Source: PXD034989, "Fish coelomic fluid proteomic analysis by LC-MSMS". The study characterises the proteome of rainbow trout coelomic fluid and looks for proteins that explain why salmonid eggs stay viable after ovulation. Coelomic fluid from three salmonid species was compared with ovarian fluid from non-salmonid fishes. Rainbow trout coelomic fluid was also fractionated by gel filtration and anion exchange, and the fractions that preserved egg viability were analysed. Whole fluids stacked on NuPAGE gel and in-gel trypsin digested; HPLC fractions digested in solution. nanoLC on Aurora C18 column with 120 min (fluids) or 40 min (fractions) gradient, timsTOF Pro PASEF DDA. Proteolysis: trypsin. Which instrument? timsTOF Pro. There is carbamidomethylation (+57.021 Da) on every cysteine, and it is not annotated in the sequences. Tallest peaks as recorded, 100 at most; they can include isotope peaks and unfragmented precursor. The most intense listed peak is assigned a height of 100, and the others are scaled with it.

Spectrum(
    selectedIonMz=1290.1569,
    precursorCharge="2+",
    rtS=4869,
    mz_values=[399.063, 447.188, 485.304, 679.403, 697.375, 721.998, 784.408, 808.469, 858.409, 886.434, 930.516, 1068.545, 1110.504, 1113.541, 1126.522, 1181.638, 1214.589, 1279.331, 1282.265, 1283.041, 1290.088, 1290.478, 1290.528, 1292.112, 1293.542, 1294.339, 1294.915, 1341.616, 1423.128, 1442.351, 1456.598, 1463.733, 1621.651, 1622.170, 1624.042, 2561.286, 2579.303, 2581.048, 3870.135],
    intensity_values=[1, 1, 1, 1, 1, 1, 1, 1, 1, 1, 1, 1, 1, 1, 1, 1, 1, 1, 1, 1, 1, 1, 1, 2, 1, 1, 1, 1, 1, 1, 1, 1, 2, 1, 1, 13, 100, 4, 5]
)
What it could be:
1. QLLGEATIICDPSLHFSPDPAGIK, probability 60%
Ion assignments:
- y5, 485.30
- y7, 697.38
- y8, 784.41
- b8-H2O, 808.47
- y10, 1068.55
- y11, 1181.64
- b11, 1214.59
- y14-NH3, 1463.73
- prec, 2579.30